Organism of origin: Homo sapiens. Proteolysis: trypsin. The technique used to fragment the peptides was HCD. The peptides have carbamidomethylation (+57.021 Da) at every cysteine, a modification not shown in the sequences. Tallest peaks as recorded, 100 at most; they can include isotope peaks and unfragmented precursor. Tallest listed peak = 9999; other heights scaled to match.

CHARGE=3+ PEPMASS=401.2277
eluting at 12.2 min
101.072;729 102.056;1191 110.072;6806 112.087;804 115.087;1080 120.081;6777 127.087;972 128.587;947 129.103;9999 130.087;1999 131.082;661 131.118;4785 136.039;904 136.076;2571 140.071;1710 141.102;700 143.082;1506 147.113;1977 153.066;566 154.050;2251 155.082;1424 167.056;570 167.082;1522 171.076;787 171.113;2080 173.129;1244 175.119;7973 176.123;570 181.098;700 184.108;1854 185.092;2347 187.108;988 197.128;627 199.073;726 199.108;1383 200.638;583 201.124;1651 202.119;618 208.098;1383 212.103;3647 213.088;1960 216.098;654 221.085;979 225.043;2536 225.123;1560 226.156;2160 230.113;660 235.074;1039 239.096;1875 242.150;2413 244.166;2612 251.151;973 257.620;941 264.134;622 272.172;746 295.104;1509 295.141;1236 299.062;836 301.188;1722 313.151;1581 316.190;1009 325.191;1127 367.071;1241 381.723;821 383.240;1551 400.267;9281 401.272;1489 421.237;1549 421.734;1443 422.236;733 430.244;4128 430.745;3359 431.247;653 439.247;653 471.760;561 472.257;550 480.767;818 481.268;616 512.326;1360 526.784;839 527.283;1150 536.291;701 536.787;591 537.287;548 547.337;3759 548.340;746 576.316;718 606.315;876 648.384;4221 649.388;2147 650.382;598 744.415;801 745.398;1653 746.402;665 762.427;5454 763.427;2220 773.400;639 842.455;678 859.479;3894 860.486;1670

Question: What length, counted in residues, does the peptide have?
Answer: Its length is 10 residues.

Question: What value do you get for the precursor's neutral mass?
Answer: The value is 1200.661 Da, the product of (m/z − 1.00728) and 3.

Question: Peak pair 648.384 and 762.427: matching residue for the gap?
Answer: For a gap of 114.043, the match is asparagine (N), with residue mass 114.043.

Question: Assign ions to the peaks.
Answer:
* 175.119 = y1 +R
* 200.638 = y3++ +PK
* 547.337 = y4 +F
* 648.384 = y5 +T
* 762.427 = y6 +N
* 859.479 = y7 +P
* 430.244 = y7++
* 480.767 = y8++ +T
* 242.150 = b2 +LQ
* 383.240 = y3-NH3
* 744.415 = y6-H2O
* 745.398 = y6-NH3
* 842.455 = y7-NH3
* 421.237 = y7-H2O++
* 421.734 = y7-NH3++
* 471.760 = y8-H2O++
* 225.123 = b2-NH3
* 325.191 = b3-H2O
* 295.141 = int. TPN-H2O
* 313.151 = int. TPN
* 101.072 = Q immonium
* 112.087 = R-NH3 immonium
* 120.081 = F immonium
* 176.123 = y1 isotope
* 422.236 = y7-NH3++ isotope
* 430.745 = y7++ isotope
* 431.247 = y7++ 2nd isotope
* 472.257 = y8-H2O++ isotope
* 481.268 = y8++ isotope
* 548.340 = y4 isotope
* 649.388 = y5 isotope
* 746.402 = y6-NH3 isotope
* 763.427 = y6 isotope
* 860.486 = y7 isotope

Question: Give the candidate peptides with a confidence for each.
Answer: LQTPNTFPKR
Conf.: 99%

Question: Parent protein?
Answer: Nucleolar and coiled-body phosphoprotein 1 (NOLC1, Q14978), residues 605 to 614.

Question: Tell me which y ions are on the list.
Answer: y1, y3, y4, y5, y6, y7 and y8.